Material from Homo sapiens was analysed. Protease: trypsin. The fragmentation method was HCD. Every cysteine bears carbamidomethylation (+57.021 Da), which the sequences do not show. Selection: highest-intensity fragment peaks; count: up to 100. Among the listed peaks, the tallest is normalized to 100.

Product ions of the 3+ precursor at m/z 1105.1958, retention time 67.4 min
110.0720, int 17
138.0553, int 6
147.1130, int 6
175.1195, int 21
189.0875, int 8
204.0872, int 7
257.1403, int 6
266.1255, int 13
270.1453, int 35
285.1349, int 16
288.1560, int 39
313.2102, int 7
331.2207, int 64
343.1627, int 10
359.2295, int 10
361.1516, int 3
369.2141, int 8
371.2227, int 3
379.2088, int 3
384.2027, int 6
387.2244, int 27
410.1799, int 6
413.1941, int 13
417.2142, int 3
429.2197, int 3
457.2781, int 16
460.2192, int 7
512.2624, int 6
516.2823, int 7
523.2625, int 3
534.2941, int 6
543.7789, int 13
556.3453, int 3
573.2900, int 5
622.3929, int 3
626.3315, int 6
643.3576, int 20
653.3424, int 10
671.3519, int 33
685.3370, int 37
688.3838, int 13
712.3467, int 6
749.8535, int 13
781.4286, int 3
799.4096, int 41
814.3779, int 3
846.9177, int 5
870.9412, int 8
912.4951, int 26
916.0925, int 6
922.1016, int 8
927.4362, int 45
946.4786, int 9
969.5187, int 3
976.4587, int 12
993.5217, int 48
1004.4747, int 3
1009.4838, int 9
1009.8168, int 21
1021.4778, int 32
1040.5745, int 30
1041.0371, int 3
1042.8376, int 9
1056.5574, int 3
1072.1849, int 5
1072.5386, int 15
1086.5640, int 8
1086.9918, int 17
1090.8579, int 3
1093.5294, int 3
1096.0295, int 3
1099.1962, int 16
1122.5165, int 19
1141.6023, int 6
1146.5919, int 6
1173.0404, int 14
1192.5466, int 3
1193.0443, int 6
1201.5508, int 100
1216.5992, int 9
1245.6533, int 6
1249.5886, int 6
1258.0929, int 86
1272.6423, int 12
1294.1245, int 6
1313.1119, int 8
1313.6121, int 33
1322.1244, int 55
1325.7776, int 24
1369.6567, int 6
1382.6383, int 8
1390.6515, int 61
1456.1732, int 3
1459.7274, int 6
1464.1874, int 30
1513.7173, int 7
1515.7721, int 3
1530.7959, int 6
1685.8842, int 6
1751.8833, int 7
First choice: TSVVFHQLGTAMPMSVEEGPECQGPVVDRR (99%)
PTMs: only the fixed ones
Formula: C140H225N41O46S3
Theoretical neutral mass: 3312.5690 Da
Bond coverage: 18 of 29
Protein match: DNA-directed RNA polymerase I subunit RPA12 (POLR1H, Q9P1U0)
Location: 57-86
Order not shown by the fragments: T1-S2, P13-V16, G19-E21, C22-G24, P25-D28
Annotated peaks:
m/z 110.0720: imm(H)
m/z 175.1195: y1
m/z 189.0875: b2
m/z 257.1403: internal FH-CO
m/z 266.1255: internal HQ
m/z 270.1453: b3-H2O
m/z 285.1349: internal FH
m/z 288.1560: b3
m/z 313.2102: y2-H2O
m/z 331.2207: y2
m/z 359.2295: a4
m/z 361.1516: internal GTAM
m/z 369.2141: b4-H2O
m/z 371.2227: y6^2+
m/z 379.2088: internal HQL
m/z 384.2027: internal VFH
m/z 387.2244: b4
m/z 413.1941: internal FHQ
m/z 429.2197: y3-NH3
m/z 512.2624: internal VFHQ
m/z 516.2823: b5-H2O
m/z 534.2941: b5
m/z 543.7789: y9^2+
m/z 643.3576: a6
m/z 653.3424: b6-H2O
m/z 671.3519: b6
m/z 749.8535: y13^2+
m/z 781.4286: y7-NH3
m/z 799.4096: b7
m/z 814.3779: y14^2+
m/z 912.4951: b8
m/z 969.5187: b9
m/z 1009.4838: y27^3+
m/z 1009.8168: y27^3+ isotope
m/z 1021.4778: y18^2+
m/z 1086.9918: y19^2+
m/z 1099.1962: p-H2O^3+
m/z 1122.5165: y20^2+
m/z 1141.6023: b11
m/z 1173.0404: y21^2+
m/z 1192.5466: y22-H2O^2+
m/z 1193.0443: y22-NH3^2+
m/z 1201.5508: y22^2+
m/z 1249.5886: y23-NH3^2+
m/z 1258.0929: y23^2+
m/z 1272.6423: b12
m/z 1313.1119: y24-H2O^2+
m/z 1313.6121: y24-NH3^2+
m/z 1322.1244: y24^2+
m/z 1369.6567: y12
m/z 1390.6515: y25^2+
m/z 1464.1874: y26^2+
m/z 1513.7173: y27^2+